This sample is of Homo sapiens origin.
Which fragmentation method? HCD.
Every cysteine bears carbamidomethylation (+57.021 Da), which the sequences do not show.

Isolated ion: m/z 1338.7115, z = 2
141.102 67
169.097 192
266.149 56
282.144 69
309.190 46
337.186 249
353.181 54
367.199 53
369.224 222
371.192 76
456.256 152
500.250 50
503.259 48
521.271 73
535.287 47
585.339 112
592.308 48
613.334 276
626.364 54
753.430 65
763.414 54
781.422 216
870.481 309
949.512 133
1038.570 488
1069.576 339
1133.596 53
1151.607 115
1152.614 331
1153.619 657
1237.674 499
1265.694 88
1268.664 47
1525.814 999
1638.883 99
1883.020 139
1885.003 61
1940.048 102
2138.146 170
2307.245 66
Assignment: TTPAPAPTGPFLPYLNPAPFGLSPPR 99%
Mods: none; Chemical formula: C128H190N30O33; Matched intensity: 86%; Backbone bonds with an ion: 13 of 25; Source protein: Zinc finger protein 414 (ZNF414, Q96IQ9); Location: 243-268; Protein's organism: Homo sapiens
Peak annotations:
mz,ion
141.102,int. PA-CO
169.097,int. PA
266.149,int. PAP
282.144,b3-H2O
337.186,int. PAPA
353.181,b4-H2O
367.199,int. TPAP
369.224,y3
371.192,b4
456.256,y4
500.250,int. PTGPF
521.271,b6-H2O
535.287,int. PAPAPT
613.334,int. PTGPFL
626.364,y6
763.414,y14^2+
870.481,y8
1038.570,y10
1069.576,y20^2+
1133.596,b12-H2O
1151.607,b12
1152.614,y11
1153.619,y22^2+
1237.674,y24^2+
1265.694,y12
1525.814,y14
1883.020,y17
1940.048,y18
2138.146,y20